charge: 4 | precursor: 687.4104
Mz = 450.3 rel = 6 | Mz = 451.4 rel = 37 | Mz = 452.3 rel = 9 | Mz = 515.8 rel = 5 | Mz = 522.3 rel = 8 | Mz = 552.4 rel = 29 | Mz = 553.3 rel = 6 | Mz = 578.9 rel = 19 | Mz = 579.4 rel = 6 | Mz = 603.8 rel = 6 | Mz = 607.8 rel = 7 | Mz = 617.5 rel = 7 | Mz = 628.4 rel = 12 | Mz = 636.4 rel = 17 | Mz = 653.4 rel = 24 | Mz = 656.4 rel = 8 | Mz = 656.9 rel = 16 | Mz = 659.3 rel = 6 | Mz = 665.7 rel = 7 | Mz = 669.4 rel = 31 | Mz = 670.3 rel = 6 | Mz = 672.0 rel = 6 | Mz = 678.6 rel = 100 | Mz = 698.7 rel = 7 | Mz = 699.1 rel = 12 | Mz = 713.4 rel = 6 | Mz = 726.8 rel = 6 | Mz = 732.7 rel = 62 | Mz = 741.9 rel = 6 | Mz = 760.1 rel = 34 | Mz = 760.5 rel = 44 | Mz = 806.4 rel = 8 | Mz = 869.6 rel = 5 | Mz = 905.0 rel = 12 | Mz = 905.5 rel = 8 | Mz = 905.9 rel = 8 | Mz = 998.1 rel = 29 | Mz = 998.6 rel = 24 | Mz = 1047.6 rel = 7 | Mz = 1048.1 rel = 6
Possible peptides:
* [TMTpro]-VAVETLITTGLVHVAGEVTTK[TMTpro]: 90%
Calculated monoisotopic mass: 2745.6137 Da; Precursor mass error: -0.4 ppm; Matched intensity: 26%; Protein: S-adenosylmethionine synthase (metK, A0ABY3WMX8); Measured neutral mass: 2745.612 Da; Residues whose order the peaks leave open: V1-V14, G16-E17
Matched peaks:
451.4,y1
452.3,y1 iso1
552.4,y2
553.3,y2 iso1
636.4,y3-NH3 or b10-H2O²⁺
653.4,y3
869.6,b14²⁺
905.0,b15²⁺
998.1,b17²⁺
1047.6,b18²⁺

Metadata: The sample analysed here came from Streptomyces formicae. Sample conditions: material: whole-cell biomass; medium: SFM agar; time: 5 days growth. Proteolytic enzyme: trypsin. These are CID spectra acquired on Orbitrap Eclipse. Fragment masses are of low resolution, good to about 0.5 m/z.